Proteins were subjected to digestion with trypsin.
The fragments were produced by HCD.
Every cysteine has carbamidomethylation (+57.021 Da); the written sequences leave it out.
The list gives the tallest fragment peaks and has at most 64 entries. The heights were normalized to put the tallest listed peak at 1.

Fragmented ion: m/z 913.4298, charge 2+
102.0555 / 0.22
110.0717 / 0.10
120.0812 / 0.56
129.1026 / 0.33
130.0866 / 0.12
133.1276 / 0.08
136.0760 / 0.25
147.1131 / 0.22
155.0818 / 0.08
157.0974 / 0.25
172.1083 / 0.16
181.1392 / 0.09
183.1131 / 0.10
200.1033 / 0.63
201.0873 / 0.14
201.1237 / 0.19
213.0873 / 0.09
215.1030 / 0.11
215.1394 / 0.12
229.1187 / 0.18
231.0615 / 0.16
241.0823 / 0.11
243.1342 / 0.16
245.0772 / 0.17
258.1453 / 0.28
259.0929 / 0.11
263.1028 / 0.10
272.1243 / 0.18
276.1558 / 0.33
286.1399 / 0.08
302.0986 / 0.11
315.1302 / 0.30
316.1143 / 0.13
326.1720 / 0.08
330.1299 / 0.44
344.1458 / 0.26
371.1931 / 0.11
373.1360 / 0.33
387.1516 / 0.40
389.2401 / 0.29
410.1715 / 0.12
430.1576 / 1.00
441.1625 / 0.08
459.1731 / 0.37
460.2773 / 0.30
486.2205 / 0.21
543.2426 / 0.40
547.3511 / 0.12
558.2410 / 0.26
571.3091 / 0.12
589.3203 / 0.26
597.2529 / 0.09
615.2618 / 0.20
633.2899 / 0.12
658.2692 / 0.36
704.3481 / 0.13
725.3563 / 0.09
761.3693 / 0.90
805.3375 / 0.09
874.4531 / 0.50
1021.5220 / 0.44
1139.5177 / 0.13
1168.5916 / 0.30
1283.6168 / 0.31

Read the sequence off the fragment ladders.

The neutral mass calculated from the precursor m/z 913.4298 and charge 2+ is 1824.845 Da.

y series | from C-terminus | start H2O + H+ (19.018):
y1 147.1131: +128.0953 = K
y2 276.1558: +129.0427 = E
y3 389.2401: +113.0843 = L/I
y4 460.2773: +71.0372 = A
y5 589.3203: +129.0430 = E
y6 704.3481: +115.0278 = D
y7 761.3693: +57.0212 = G
y8 874.4531: +113.0838 = L/I
y9 1021.5220: +147.0689 = F
y10 1168.5916: +147.0696 = F
y11 1283.6168: +115.0252 = D
Interval from the last y ion to the full peptide (MH+): 542.24 = a gap of unknown composition

For the b series, read from the N-terminus and start from a proton (1.007):
b2 200.1033: +199.0960 = a gap that fits A + Q (order open)
b3 315.1302: +115.0269 = D
b4 430.1576: +115.0274 = D
b5 543.2426: +113.0850 = L/I
b6 658.2692: +115.0266 = D
b7 805.3375: +147.0683 = F

Together the steps give <199.0960>DDLDFFLGDEALEK, with each open stretch written as its mass. L is written for L/I.

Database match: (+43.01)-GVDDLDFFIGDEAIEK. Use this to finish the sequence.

- (+43.01)-GV: calculated 199.096, observed 199.0960
Its calculated mass is 1824.842 Da, and the precursor gives 1824.845.

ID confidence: 0.99
Fragment ions:
* 147.1131 = y1+
* 276.1558 = y2+
* 389.2401 = y3+
* 460.2773 = y4+
* 589.3203 = y5+
* 704.3481 = y6+
* 761.3693 = y7+
* 874.4531 = y8+
* 1021.5220 = y9+
* 1168.5916 = y10+
* 1283.6168 = y11+
* 200.1033 = b2+
* 315.1302 = b3+
* 430.1576 = b4+
* 543.2426 = b5+
* 658.2692 = b6+
* 805.3375 = b7+
* 129.1026 = y1-H2O+
* 130.0866 = y1-NH3+
* 258.1453 = y2-H2O+
* 571.3091 = y5-H2O+
* 172.1083 = a2+
* 201.0873 = internal-EA
* 201.1237 = internal-DL-CO
* 215.1030 = internal-VD
* 215.1394 = internal-IE-CO
* 229.1187 = internal-DL
* 231.0615 = internal-DD
* 243.1342 = internal-IE
* 245.0772 = internal-DE
* 263.1028 = internal-DF
* 286.1399 = internal-IGD
* 302.0986 = internal-GDE
* 316.1143 = internal-DEA
* 330.1299 = internal-VDD
* 344.1458 = internal-DDL
* 373.1360 = internal-GDEA
* 410.1715 = internal-DFF
* 459.1731 = internal-DDLD
* 102.0555 = imm. E
* 120.0812 = imm. F